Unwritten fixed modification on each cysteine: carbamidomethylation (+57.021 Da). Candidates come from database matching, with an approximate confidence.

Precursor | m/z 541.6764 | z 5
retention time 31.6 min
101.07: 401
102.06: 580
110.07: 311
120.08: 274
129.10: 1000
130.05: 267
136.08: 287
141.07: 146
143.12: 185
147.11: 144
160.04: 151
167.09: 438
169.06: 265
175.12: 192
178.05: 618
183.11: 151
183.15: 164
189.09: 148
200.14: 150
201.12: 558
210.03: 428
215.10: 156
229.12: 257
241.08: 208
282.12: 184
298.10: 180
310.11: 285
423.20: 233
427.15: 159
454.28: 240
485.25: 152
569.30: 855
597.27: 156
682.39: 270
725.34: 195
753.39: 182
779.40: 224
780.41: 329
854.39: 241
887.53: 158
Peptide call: EGEEAKVEVDLVNRDPNQLN(+0.98)GHLK [60%]
Precursor neutral mass: 2703.346 Da
Peaks accounted for:
101.07: 401 (Imm-Q)
102.06: 580 (a(1)+)
110.07: 311 (Imm-H)
120.08: 274 (?)
129.10: 1000 (y(1)-H2O+)
130.05: 267 (?)
136.08: 287 (?)
141.07: 146 (?)
143.12: 185 (?)
147.11: 144 (y(1)+)
160.04: 151 (?)
167.09: 438 (?)
169.06: 265 (b(2)-H2O+)
175.12: 192 (?)
178.05: 618 (?)
183.11: 151 (?)
183.15: 164 (?)
189.09: 148 (?)
200.14: 150 (?)
201.12: 558 (?)
210.03: 428 (?)
215.10: 156 (?)
229.12: 257 (?)
241.08: 208 (?)
282.12: 184 (?)
298.10: 180 (b(3)-H2O+)
310.11: 285 (int N(+0.98)GH)
423.20: 233 (int LN(+0.98)GH)
427.15: 159 (b(4)-H2O+)
454.28: 240 (y(4)+)
485.25: 152 (int VNRD)
569.30: 855 (y(5)+)
597.27: 156 (?)
682.39: 270 (y(6)+)
725.34: 195 (b(7)-H2O+)
753.39: 182 (y(13)++)
779.40: 224 (?)
780.41: 329 (?)
854.39: 241 (b(8)-H2O+)
887.53: 158 (?)

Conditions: Derived from Macrostomum lignano. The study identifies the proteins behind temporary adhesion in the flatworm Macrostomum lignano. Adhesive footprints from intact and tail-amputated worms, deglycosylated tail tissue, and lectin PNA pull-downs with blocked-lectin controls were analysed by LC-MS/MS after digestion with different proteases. Experimental condition: strain: DV1; material: adhesive footprints. The digest was prepared with trypsin. The instrument was Q Exactive, and the fragmentation method was HCD.